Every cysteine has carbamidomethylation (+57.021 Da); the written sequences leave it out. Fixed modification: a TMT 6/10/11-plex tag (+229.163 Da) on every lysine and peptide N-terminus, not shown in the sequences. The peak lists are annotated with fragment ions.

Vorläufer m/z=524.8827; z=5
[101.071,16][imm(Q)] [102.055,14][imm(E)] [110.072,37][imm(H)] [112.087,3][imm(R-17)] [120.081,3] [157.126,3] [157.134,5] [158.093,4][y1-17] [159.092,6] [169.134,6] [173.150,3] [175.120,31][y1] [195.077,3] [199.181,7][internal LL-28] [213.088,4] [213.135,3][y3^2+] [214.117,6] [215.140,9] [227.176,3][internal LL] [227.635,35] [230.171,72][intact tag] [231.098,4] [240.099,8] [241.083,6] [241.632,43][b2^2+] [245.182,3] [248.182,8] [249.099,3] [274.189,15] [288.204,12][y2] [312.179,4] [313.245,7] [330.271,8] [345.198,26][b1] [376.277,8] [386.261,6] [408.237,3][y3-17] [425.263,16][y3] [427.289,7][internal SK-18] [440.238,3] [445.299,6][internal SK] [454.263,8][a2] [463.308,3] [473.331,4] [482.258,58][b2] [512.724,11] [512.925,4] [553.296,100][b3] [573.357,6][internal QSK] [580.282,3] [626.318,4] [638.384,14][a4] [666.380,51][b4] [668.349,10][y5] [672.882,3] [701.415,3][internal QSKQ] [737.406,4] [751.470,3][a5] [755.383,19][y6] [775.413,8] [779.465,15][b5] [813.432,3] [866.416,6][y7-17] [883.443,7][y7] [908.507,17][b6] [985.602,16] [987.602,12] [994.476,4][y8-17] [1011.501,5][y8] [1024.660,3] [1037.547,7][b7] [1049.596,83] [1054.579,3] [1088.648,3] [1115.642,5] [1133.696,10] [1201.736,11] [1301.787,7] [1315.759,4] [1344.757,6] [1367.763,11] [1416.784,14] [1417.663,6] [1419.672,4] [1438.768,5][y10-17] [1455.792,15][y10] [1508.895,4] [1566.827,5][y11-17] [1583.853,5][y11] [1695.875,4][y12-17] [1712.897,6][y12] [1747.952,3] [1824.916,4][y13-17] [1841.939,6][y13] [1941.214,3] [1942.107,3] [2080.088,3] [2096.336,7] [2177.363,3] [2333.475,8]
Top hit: DHALLEEQSKQQSNEHLR
Chance of being right: 99%
PTMs: only the fixed ones
Molecular formula: C105[13C]8H184N32[15N]2O37
Error: +0.0 ppm
Protein: Alpha-actinin-4 (ACTN4, O43707)
Residues the ladder does not order: S9-K10, N14-E15

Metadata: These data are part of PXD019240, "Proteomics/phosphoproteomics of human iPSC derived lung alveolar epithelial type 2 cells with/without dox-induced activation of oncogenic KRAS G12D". The sample analysed here came from Homo sapiens. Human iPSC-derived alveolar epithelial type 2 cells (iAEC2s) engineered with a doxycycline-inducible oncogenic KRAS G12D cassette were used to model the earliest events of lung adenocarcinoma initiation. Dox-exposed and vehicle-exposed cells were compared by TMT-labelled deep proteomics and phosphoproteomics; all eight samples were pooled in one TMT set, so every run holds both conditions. Conditions of this sample: strain: iPSC line with NKX2-1 GFP and SFTPC tdTomato reporters; material: iPSC-derived alveolar epithelial type 2 cells; genotype: doxycycline-inducible KRAS G12D in AAVS1; extract: whole proteome; tmt mix: doxycycline vs vehicle. The protease used was trypsin. Instrument: Q Exactive HF-X. The peak lists were processed by MaxQuant, which moves fragments of known charge to their 1+ m/z.